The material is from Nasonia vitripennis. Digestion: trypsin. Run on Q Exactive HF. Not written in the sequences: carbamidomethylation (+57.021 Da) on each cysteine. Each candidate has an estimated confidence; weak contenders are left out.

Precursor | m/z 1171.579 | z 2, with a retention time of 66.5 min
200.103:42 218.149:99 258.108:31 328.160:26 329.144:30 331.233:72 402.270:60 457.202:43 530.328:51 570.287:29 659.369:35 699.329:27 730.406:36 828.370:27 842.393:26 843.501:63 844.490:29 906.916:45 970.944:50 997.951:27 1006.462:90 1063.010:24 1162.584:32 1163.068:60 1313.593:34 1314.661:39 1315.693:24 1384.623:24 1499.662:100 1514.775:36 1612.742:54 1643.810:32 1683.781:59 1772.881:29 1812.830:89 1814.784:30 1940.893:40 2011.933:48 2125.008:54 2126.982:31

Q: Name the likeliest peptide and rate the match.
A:
1. AQQELEEAEERADLAEQAIAK | 99%

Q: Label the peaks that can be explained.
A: 200.103 (b2), 218.149 (y2), 258.108 (int QE), 328.160 (b3), 329.144 (int AEQ), 331.233 (y3), 402.270 (y4), 457.202 (b4), 530.328 (y5), 570.287 (b5), 659.369 (y6), 699.329 (b6), 730.406 (y7), 828.370 (b7), 842.393 (b15²⁺), 843.501 (y8), 906.916 (b16²⁺), 970.944 (b17²⁺), 997.951 (b18-NH3²⁺), 1006.462 (b18²⁺), 1063.010 (b19²⁺), 1162.584 (prec-H2O²⁺), 1163.068 (prec-NH3²⁺), 1313.593 (b11), 1384.623 (b12), 1499.662 (b13), 1514.775 (y14), 1612.742 (b14), 1643.810 (y15), 1683.781 (b15), 1772.881 (y16), 1812.830 (b16), 1940.893 (b17), 2011.933 (b18), 2125.008 (b19)

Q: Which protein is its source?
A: Myosin heavy chain, muscle (A0A7M7PYU5), residues 1958 to 1978; it is shared, with other genes numbering 29.

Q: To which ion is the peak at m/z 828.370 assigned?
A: Ion b7 is the peak at m/z 828.370: the first 7 residues (AQQELEE), charge 1+.

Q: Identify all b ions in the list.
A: b2, b3, b4, b5, b6, b7, b11, b12, b13, b14, b15, b16, b17, b18 and b19.